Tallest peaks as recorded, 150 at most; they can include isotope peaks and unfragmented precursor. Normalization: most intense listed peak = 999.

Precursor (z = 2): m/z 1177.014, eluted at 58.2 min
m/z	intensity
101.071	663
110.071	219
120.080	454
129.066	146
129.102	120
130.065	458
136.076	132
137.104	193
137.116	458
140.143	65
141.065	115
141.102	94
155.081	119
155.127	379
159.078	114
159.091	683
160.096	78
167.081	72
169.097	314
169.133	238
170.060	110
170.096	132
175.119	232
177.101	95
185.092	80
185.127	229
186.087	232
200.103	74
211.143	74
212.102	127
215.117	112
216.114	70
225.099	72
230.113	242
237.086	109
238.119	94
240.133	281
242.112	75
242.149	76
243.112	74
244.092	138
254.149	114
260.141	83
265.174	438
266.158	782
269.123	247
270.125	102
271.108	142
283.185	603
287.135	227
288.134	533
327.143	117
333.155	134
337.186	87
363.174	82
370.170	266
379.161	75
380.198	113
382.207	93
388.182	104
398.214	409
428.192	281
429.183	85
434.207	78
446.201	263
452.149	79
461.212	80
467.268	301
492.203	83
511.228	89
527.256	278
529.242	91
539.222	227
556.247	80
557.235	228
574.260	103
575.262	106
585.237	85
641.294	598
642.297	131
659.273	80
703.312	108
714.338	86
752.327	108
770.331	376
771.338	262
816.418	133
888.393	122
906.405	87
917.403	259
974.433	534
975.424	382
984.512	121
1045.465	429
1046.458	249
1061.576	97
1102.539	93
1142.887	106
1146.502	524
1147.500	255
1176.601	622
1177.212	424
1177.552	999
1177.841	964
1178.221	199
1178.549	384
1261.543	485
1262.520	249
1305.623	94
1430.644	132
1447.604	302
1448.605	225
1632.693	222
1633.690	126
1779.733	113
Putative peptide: WTGTQFGQWDTAGFENEDQK[Label:13C(6)15N(2)]
Confidence in the match: 0.99
Could also be: none close
Modifications: a heavy SILAC label on K20
Theoretical neutral mass: 2352.0175 Da
Intensity explained: 55%
Bond coverage: 16 of 19
Source protein: Lysine-rich nucleolar protein 1 (KNOP1, Q1ED39)
Protein positions: 354-373
Species: Homo sapiens
Neutral mass: 2352.013 Da
Peak annotations:
266.158  y(2)-NH3
159.091  W immonium
101.071  Q immonium
283.185  y(2)
641.294  y(5)
974.433  y(8)
288.134  b(2)
1146.502  y(10)
1261.543  y(11)
137.116  y(1)-H2O
120.080  F immonium
265.174  y(2)-H2O
1045.465  y(9)
398.214  y(3)
155.127  y(1)
770.331  y(6)
1447.604  y(12)
428.192  b(4)-H2O
527.256  y(4)
446.201  b(4)
771.338  y(6) isotope
917.403  y(7)
1147.500  y(10) isotope
269.123  int GTQ-H2O
230.113  int TQ
186.087  int GQ
557.235  b(5)-NH3
287.135  int GTQ
1448.605  y(12) isotope
1632.693  y(14)
129.066  int AG
244.092  int EN
333.155  int QFG
642.297  y(5) isotope
212.102  int TQ-H2O
1633.690  y(14) isotope
888.393  b(8)-H2O
327.143  b(3)-H2O
141.065  int TG-H2O
159.078  int TG
380.198  y(3)-H2O
1779.733  y(15)
752.327  y(6)-H2O
703.312  b(6)-H2O
388.182  int TGTQ
574.260  b(5)
270.125  int GTQ-H2O isotope
906.405  b(8)
260.141  a(2)
556.247  b(5)-H2O
461.212  int QFGQ
160.096  W immonium isotope

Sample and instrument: The sample is from Homo sapiens. Sample details: strain: HEK293T; material: nuclear extract pull-down; extract: mononucleosome pull-down, in-gel digest; bait: H2AK119ub1 mononucleosome and unmodified H2A mononucleosome mixed. The proteins underwent trypsin digestion. The peptide ions were fragmented by HCD; the mass spectrometer was Q Exactive.